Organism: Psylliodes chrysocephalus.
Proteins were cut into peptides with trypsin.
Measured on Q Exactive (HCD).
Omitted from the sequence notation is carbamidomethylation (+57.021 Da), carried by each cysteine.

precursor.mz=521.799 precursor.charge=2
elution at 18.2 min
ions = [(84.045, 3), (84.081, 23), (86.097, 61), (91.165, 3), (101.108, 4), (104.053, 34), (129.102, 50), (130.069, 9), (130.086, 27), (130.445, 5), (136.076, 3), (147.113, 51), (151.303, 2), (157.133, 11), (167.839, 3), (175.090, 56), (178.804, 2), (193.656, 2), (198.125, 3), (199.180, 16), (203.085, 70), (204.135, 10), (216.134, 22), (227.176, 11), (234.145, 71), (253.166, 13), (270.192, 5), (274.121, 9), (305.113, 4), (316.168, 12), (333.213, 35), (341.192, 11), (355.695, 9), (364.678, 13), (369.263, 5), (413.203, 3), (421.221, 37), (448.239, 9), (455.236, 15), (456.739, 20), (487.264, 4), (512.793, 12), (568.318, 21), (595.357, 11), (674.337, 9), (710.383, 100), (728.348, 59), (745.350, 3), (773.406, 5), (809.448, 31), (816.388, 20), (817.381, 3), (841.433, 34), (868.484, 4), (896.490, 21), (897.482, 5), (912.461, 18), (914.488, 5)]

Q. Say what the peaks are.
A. imm E-H2O = 84.045 | imm K-NH3 = 84.081 | imm L/I = 86.097 | imm K = 101.108 | y_1-H2O = 129.102 | y_1-NH3 = 130.086 | y_1 = 147.113 | y_2-H2O = 216.134 | y_2 = 234.145 | b_2-NH3 = 253.166 | b_2 = 270.192 | y_3 = 333.213 | b_6^2 = 355.695 | b_3 = 369.263 | y_4 = 448.239 | y_8-NH3^2 = 456.739 | precursor-H2O^2 = 512.793 | b_5 = 595.357 | y_6 = 674.337 | b_6 = 710.383 | y_7 = 773.406 | b_7 = 809.448 | a_8 = 868.484 | b_8 = 896.490

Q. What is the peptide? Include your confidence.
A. IRVPEDVSK - 99%
Probably mixed in: MAICINHGK/2 at m/z 522.26, with b_2 = 203.085 | y_2 = 204.135 | b_3 = 316.168 | y_3 = 341.192 | y_4 = 455.236 | y_5 = 568.318 | y_6 = 728.348 | y_7 = 841.433